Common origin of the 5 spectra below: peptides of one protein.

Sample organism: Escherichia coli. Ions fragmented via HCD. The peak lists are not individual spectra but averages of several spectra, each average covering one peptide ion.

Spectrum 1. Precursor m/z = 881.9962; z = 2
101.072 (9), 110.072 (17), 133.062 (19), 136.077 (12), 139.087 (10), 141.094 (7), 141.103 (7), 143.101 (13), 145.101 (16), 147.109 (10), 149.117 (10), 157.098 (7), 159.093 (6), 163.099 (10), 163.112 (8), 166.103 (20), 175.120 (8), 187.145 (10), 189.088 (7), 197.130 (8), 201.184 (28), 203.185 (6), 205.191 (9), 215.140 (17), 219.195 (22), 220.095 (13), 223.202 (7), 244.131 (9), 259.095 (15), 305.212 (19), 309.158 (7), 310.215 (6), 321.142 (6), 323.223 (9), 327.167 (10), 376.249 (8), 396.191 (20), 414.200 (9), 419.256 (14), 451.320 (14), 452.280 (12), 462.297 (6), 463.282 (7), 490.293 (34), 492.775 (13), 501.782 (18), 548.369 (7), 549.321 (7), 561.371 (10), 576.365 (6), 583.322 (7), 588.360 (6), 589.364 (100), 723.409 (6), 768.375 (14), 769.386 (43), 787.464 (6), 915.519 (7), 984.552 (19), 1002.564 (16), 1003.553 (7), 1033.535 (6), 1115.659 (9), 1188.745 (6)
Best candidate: (itraq8)-NAVPTQSILTITSN
Assignment confidence: 99%
Peak labels:
101.072 (9) = imm. Q, 110.072 (17) = ?, 133.062 (19) = y1, 136.077 (12) = ?, 139.087 (10) = ?, 141.094 (7) = ?, 141.103 (7) = ?, 143.101 (13) = ?, 145.101 (16) = ?, 147.109 (10) = ?, 149.117 (10) = ?, 157.098 (7) = ?, 159.093 (6) = ?, 163.099 (10) = ?, 163.112 (8) = ?, 166.103 (20) = ?, 175.120 (8) = ?, 187.145 (10) = ?, 189.088 (7) = ?, 197.130 (8) = ?, 201.184 (28) = ?, 203.185 (6) = ?, 205.191 (9) = ?, 215.140 (17) = ?, 219.195 (22) = ?, 220.095 (13) = y2, 223.202 (7) = ?, 244.131 (9) = ?, 259.095 (15) = ?, 305.212 (19) = cleaved tag, 309.158 (7) = internal-PTQ-H2O, 310.215 (6) = ?, 321.142 (6) = y3, 323.223 (9) = ?, 327.167 (10) = internal-PTQ, 376.249 (8) = ?, 396.191 (20) = ?, 414.200 (9) = internal-PTQS, 419.256 (14) = b1, 451.320 (14) = ?, 452.280 (12) = ?, 462.297 (6) = a2, 463.282 (7) = ?, 490.293 (34) = b2, 492.775 (13) = ?, 501.782 (18) = ?, 548.369 (7) = ?, 549.321 (7) = ?, 561.371 (10) = a3, 576.365 (6) = ?, 583.322 (7) = ?, 588.360 (6) = ?, 589.364 (100) = b3, 723.409 (6) = ?, 768.375 (14) = ?, 769.386 (43) = ?, 787.464 (6) = b5, 915.519 (7) = b6, 984.552 (19) = b7-H2O, 1002.564 (16) = b7, 1003.553 (7) = b7 M+1, 1033.535 (6) = ?, 1115.659 (9) = b8, 1188.745 (6) = ?

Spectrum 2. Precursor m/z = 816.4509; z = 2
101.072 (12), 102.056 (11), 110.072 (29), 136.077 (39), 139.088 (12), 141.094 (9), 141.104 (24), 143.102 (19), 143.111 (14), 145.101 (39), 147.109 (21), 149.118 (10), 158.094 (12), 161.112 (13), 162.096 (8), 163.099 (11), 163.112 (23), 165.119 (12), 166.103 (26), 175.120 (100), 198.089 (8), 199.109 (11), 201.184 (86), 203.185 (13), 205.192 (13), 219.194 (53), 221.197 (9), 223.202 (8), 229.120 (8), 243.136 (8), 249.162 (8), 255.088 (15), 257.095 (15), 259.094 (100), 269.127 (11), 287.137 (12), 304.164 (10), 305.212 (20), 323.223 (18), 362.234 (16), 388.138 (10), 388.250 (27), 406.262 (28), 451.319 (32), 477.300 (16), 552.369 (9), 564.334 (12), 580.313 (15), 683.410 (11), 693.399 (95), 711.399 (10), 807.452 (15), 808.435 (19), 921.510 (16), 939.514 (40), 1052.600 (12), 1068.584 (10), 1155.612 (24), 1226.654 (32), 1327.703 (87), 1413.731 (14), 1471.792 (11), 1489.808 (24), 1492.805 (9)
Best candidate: (itraq8)-TASFLDIYIER
Assignment confidence: 99%
Peak labels:
101.072 (12) = ?, 102.056 (11) = imm. E, 110.072 (29) = ?, 136.077 (39) = imm. Y, 139.088 (12) = ?, 141.094 (9) = ?, 141.104 (24) = ?, 143.102 (19) = ?, 143.111 (14) = ?, 145.101 (39) = ?, 147.109 (21) = ?, 149.118 (10) = ?, 158.094 (12) = y1-NH3, 161.112 (13) = ?, 162.096 (8) = ?, 163.099 (11) = ?, 163.112 (23) = ?, 165.119 (12) = ?, 166.103 (26) = ?, 175.120 (100) = y1, 198.089 (8) = ?, 199.109 (11) = ?, 201.184 (86) = ?, 203.185 (13) = ?, 205.192 (13) = ?, 219.194 (53) = ?, 221.197 (9) = ?, 223.202 (8) = ?, 229.120 (8) = ?, 243.136 (8) = ?, 249.162 (8) = ?, 255.088 (15) = ?, 257.095 (15) = ?, 259.094 (100) = ?, 269.127 (11) = ?, 287.137 (12) = y2-NH3, 304.164 (10) = y2, 305.212 (20) = cleaved tag, 323.223 (18) = ?, 362.234 (16) = ?, 388.138 (10) = ?, 388.250 (27) = ?, 406.262 (28) = b1, 451.319 (32) = ?, 477.300 (16) = b2, 552.369 (9) = ?, 564.334 (12) = b3, 580.313 (15) = y4, 683.410 (11) = a4, 693.399 (95) = y5, 711.399 (10) = b4, 807.452 (15) = p-H2O²⁺, 808.435 (19) = ?, 921.510 (16) = y7, 939.514 (40) = b6, 1052.600 (12) = b7, 1068.584 (10) = y8, 1155.612 (24) = y9, 1226.654 (32) = y10, 1327.703 (87) = ?, 1413.731 (14) = ?, 1471.792 (11) = ?, 1489.808 (24) = ?, 1492.805 (9) = ?

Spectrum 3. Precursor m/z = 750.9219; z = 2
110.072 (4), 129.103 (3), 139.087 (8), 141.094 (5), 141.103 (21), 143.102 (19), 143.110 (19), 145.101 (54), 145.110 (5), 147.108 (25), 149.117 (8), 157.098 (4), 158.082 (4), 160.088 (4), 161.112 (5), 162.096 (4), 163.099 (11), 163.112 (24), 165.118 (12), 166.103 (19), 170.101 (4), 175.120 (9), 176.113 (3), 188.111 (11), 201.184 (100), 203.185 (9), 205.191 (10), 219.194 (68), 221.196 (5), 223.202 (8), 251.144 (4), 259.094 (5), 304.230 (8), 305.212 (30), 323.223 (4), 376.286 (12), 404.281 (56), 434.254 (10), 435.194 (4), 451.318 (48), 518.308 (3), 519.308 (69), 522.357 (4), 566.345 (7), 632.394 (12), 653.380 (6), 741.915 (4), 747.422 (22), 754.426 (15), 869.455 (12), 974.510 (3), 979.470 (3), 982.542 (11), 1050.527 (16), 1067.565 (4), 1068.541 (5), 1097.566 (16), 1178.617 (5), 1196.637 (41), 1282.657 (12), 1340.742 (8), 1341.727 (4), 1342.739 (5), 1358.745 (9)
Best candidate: (itraq8)-VDIDTSDK(itraq8)
Assignment confidence: 99%
Peak labels:
110.072 (4) = ?, 129.103 (3) = ?, 139.087 (8) = ?, 141.094 (5) = ?, 141.103 (21) = ?, 143.102 (19) = ?, 143.110 (19) = ?, 145.101 (54) = ?, 145.110 (5) = ?, 147.108 (25) = ?, 149.117 (8) = ?, 157.098 (4) = ?, 158.082 (4) = ?, 160.088 (4) = ?, 161.112 (5) = ?, 162.096 (4) = ?, 163.099 (11) = ?, 163.112 (24) = ?, 165.118 (12) = ?, 166.103 (19) = ?, 170.101 (4) = ?, 175.120 (9) = ?, 176.113 (3) = ?, 188.111 (11) = ?, 201.184 (100) = ?, 203.185 (9) = ?, 205.191 (10) = ?, 219.194 (68) = ?, 221.196 (5) = ?, 223.202 (8) = ?, 251.144 (4) = ?, 259.094 (5) = ?, 304.230 (8) = ?, 305.212 (30) = cleaved tag, 323.223 (4) = ?, 376.286 (12) = a1, 404.281 (56) = b1, 434.254 (10) = ?, 435.194 (4) = ?, 451.318 (48) = y1, 518.308 (3) = ?, 519.308 (69) = b2, 522.357 (4) = ?, 566.345 (7) = y2, 632.394 (12) = b3, 653.380 (6) = y3, 741.915 (4) = p-H2O²⁺, 747.422 (22) = b4, 754.426 (15) = y4, 869.455 (12) = y5, 974.510 (3) = ?, 979.470 (3) = ?, 982.542 (11) = y6, 1050.527 (16) = b7, 1067.565 (4) = ?, 1068.541 (5) = ?, 1097.566 (16) = y7, 1178.617 (5) = ?, 1196.637 (41) = ?, 1282.657 (12) = ?, 1340.742 (8) = ?, 1341.727 (4) = ?, 1342.739 (5) = ?, 1358.745 (9) = ?

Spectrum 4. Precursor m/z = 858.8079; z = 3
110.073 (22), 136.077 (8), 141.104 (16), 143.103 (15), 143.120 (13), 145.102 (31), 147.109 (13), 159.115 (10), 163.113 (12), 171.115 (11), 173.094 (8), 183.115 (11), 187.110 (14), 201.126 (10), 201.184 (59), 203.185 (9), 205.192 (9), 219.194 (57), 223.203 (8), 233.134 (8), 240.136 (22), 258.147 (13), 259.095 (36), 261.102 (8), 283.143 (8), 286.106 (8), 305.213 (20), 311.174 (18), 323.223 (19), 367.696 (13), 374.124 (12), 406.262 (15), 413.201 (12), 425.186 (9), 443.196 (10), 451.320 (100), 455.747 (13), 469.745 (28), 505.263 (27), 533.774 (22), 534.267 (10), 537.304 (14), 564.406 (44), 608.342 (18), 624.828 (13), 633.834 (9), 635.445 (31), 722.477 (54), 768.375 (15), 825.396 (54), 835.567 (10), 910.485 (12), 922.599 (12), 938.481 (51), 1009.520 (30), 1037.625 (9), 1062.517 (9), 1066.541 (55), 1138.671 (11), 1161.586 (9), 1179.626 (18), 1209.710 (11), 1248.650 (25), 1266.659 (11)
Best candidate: (itraq8)-TMAC(cam)GIAGLSVATDSLSAIK(itraq8)
Assignment confidence: 99%
Peak labels:
110.073 (22) = ?, 136.077 (8) = ?, 141.104 (16) = ?, 143.103 (15) = ?, 143.120 (13) = internal-GI-CO, 145.102 (31) = internal-AT-CO, 147.109 (13) = ?, 159.115 (10) = internal-SV-CO, 163.113 (12) = ?, 171.115 (11) = internal-GI, 173.094 (8) = internal-AT, 183.115 (11) = internal-LS-H2O, 187.110 (14) = internal-SV, 201.126 (10) = internal-LS, 201.184 (59) = ?, 203.185 (9) = ?, 205.192 (9) = ?, 219.194 (57) = ?, 223.203 (8) = ?, 233.134 (8) = ?, 240.136 (22) = internal-GLS-H2O, 258.147 (13) = internal-GLS, 259.095 (36) = ?, 261.102 (8) = ?, 283.143 (8) = ?, 286.106 (8) = ?, 305.213 (20) = cleaved tag, 311.174 (18) = ?, 323.223 (19) = ?, 367.696 (13) = ?, 374.124 (12) = ?, 406.262 (15) = b1, 413.201 (12) = ?, 425.186 (9) = ?, 443.196 (10) = ?, 451.320 (100) = y1, 455.747 (13) = ?, 469.745 (28) = ?, 505.263 (27) = ?, 533.774 (22) = ?, 534.267 (10) = ?, 537.304 (14) = b2, 564.406 (44) = y2, 608.342 (18) = b3, 624.828 (13) = ?, 633.834 (9) = ?, 635.445 (31) = y3, 722.477 (54) = y4, 768.375 (15) = b4, 825.396 (54) = b5, 835.567 (10) = y5, 910.485 (12) = a6, 922.599 (12) = y6, 938.481 (51) = b6, 1009.520 (30) = b7, 1037.625 (9) = y7, 1062.517 (9) = ?, 1066.541 (55) = b8, 1138.671 (11) = y8, 1161.586 (9) = ?, 1179.626 (18) = b9, 1209.710 (11) = y9, 1248.650 (25) = b10-H2O, 1266.659 (11) = b10

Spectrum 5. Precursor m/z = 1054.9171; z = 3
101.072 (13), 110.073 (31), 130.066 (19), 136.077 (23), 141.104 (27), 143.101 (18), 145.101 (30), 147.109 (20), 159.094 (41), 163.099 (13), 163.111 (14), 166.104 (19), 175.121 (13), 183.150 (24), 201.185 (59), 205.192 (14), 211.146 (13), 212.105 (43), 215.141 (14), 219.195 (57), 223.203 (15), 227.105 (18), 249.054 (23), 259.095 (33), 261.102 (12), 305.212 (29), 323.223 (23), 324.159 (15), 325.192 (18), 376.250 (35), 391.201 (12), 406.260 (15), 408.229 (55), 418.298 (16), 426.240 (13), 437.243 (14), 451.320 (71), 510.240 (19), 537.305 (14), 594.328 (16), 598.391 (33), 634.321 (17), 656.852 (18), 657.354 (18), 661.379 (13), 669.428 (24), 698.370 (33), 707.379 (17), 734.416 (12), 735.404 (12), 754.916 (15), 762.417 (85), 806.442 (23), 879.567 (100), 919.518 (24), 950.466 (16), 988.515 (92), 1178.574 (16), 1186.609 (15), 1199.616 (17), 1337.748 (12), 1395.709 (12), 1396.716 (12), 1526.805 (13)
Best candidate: (itraq8)-TMGPAPEPNLTILWSEELPIAFK(itraq8)
Assignment confidence: 99%
Peak labels:
101.072 (13) = ?, 110.073 (31) = ?, 130.066 (19) = ?, 136.077 (23) = ?, 141.104 (27) = ?, 143.101 (18) = ?, 145.101 (30) = ?, 147.109 (20) = ?, 159.094 (41) = imm. W, 163.099 (13) = ?, 163.111 (14) = ?, 166.104 (19) = ?, 175.121 (13) = ?, 183.150 (24) = ?, 201.185 (59) = ?, 205.192 (14) = ?, 211.146 (13) = ?, 212.105 (43) = ?, 215.141 (14) = ?, 219.195 (57) = ?, 223.203 (15) = ?, 227.105 (18) = ?, 249.054 (23) = ?, 259.095 (33) = ?, 261.102 (12) = ?, 305.212 (29) = cleaved tag, 323.223 (23) = ?, 324.159 (15) = internal-PEP, 325.192 (18) = internal-PNL, 376.250 (35) = ?, 391.201 (12) = ?, 406.260 (15) = b1, 408.229 (55) = ?, 418.298 (16) = ?, 426.240 (13) = internal-PNLT, 437.243 (14) = ?, 451.320 (71) = y1, 510.240 (19) = ?, 537.305 (14) = b2, 594.328 (16) = b3, 598.391 (33) = y2, 634.321 (17) = ?, 656.852 (18) = ?, 657.354 (18) = ?, 661.379 (13) = ?, 669.428 (24) = y3, 698.370 (33) = ?, 707.379 (17) = ?, 734.416 (12) = a5, 735.404 (12) = ?, 754.916 (15) = ?, 762.417 (85) = b5, 806.442 (23) = ?, 879.567 (100) = y5, 919.518 (24) = ?, 950.466 (16) = ?, 988.515 (92) = b7, 1178.574 (16) = ?, 1186.609 (15) = ?, 1199.616 (17) = b9, 1337.748 (12) = ?, 1395.709 (12) = ?, 1396.716 (12) = b11-NH3, 1526.805 (13) = ?

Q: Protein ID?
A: PFL-like enzyme TdcE (tdcE, P42632).

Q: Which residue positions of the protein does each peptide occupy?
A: VDIDTSDK (3-10), TASFLDIYIER (284-294), TMGPAPEPNLTILWSEELPIAFK (367-389), TMACGIAGLSVATDSLSAIK (526-545), NAVPTQSILTITSN (601-614).

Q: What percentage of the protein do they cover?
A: They cover 76 of 764 residues (10%).